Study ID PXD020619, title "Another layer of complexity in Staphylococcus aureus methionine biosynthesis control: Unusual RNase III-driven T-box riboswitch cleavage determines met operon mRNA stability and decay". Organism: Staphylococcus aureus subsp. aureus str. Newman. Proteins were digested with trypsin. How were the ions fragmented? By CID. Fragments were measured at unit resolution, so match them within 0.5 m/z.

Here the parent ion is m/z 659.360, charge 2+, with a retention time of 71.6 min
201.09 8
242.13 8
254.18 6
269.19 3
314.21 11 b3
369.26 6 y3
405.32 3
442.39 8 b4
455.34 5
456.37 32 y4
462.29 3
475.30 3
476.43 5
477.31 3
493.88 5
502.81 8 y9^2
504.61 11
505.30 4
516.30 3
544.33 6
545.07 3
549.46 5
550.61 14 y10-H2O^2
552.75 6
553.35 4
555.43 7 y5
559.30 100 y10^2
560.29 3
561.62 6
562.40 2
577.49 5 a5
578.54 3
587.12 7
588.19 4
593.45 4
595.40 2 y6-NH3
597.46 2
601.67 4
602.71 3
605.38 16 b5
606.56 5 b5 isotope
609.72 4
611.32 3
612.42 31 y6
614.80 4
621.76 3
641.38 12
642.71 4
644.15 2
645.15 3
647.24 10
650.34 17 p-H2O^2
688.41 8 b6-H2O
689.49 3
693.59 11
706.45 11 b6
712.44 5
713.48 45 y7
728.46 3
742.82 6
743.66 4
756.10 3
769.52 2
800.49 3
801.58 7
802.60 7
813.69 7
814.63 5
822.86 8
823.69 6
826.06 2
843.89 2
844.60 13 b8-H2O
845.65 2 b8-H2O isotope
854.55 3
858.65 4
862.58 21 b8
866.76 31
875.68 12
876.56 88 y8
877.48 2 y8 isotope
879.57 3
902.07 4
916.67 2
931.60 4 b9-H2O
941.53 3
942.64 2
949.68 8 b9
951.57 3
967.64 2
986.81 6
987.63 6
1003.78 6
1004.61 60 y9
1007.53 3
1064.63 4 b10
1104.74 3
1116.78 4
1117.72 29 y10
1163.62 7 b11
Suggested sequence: SIIQYTGVSDVK[Label:13C(6)15N(2)] - confident, 99%
Formula: C52[13C]6H96N12[15N]2O20; Theoretical neutral mass: 1316.7067 Da; Share of listed intensity explained: 61%; Bonds covered: 10 of 11; Source protein: Aspartyl/glutamyl-tRNA(Asn/Gln) amidotransferase subunit B (gatB, A6QIC7); Residues: 172-183; Organism: Staphylococcus aureus; Observed mass: 1316.705 Da